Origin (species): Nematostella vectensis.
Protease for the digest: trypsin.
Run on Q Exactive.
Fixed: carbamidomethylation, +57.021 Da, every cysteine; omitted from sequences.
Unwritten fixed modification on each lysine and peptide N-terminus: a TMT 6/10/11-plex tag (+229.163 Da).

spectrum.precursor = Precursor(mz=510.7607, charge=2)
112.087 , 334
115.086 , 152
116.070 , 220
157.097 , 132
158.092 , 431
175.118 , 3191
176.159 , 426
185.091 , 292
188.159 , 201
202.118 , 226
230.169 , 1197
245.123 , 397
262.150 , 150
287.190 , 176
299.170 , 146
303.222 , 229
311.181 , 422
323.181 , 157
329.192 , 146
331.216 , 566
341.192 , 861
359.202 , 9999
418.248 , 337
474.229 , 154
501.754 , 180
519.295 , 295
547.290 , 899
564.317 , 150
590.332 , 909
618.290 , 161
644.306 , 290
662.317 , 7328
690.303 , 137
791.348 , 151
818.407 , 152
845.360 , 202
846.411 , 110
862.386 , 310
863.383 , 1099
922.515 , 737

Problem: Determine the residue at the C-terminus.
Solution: R = arginine.

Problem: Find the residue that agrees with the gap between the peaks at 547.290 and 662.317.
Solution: The residue mass of aspartate (D) is 115.027, which matches the gap of 115.027.

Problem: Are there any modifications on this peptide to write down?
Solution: Negative.

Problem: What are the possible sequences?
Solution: TSEDPSR (0.99)

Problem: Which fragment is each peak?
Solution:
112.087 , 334 immonium R-NH3
115.086 , 152 ?
116.070 , 220 ?
157.097 , 132 int(PS-CO)
158.092 , 431 y(1)-NH3
175.118 , 3191 y(1)
176.159 , 426 ?
185.091 , 292 int(PS)
188.159 , 201 ?
202.118 , 226 ?
230.169 , 1197 tag ion
245.123 , 397 y(2)-NH3
262.150 , 150 y(2)
287.190 , 176 ?
299.170 , 146 ?
303.222 , 229 a(1)
311.181 , 422 ?
323.181 , 157 ?
329.192 , 146 ?
331.216 , 566 b(1)
341.192 , 861 y(3)-H2O
359.202 , 9999 y(3)
418.248 , 337 b(2)
474.229 , 154 y(4)
501.754 , 180 precursor-H2O 2+
519.295 , 295 a(3)
547.290 , 899 b(3)
564.317 , 150 ?
590.332 , 909 ?
618.290 , 161 ?
644.306 , 290 b(4)-H2O
662.317 , 7328 b(4)
690.303 , 137 y(6)
791.348 , 151 ?
818.407 , 152 ?
845.360 , 202 ?
846.411 , 110 ?
862.386 , 310 ?
863.383 , 1099 ?
922.515 , 737 ?

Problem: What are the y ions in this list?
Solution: y1, y2, y3, y4 and y6.

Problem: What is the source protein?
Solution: VWFA domain-containing protein (NEMVEDRAFT_v1g207953, A7S7E3), residues 3112 to 3118.

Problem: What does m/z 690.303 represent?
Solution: At m/z 690.303 the ion is y(6), which denotes the last 6 residues (SEDPSR), charge 1+.